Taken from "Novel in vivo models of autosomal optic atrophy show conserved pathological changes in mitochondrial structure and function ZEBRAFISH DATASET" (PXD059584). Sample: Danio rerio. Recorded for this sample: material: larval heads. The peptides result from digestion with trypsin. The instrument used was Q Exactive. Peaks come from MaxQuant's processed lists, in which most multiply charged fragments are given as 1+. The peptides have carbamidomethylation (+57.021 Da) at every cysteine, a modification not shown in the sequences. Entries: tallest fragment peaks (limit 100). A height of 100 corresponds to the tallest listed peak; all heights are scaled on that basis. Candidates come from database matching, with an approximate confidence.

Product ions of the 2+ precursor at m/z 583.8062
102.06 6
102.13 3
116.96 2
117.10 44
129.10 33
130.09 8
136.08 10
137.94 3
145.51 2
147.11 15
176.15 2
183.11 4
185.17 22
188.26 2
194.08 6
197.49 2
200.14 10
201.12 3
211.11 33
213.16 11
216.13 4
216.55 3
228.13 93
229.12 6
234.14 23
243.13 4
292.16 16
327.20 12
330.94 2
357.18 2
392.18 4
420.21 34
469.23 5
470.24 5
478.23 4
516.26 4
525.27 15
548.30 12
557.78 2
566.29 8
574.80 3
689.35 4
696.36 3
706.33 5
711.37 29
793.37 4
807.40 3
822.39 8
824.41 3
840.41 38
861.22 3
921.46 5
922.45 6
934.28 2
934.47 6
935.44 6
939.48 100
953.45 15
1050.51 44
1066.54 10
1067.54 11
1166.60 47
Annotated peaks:
y8 939.48
b2 228.13
p 1166.60
y9-NH3 1050.51
y7 840.41
y4 420.21
y1-H2O 129.10
b2-NH3 211.11
y6 711.37
y2 234.14
int(YK) 292.16
y9-H2O^2+ 525.27
y1 147.11
b3 327.20
y5 548.30
y9 1067.54
a2 200.14
imm(Y) 136.08
y7-H2O 822.39
y1-NH3 130.09
imm(E) 102.06
y8-NH3 922.45
int(VE) 229.12
y8^2+ 470.24
y8-H2O 921.46
int(EYKG) 478.23
y2-H2O 216.13
int(VEY) 392.18
int(VE-CO) 201.12
p-H2O^2+ 574.80
int(QVE) 357.18
Peptide: VQVEYKGESK - 99%
Mods: none
Elemental formula: C51H83N13O18
Calculated mass: 1165.5979 Da
Bonds covered: 8 of 9
Source protein: Heat shock cognate 71 kDa protein (hspa8, Q90473)
Taxon: Danio rerio
Measured neutral mass: 1165.598 Da
Order not fixed by the main ion series: G7-E8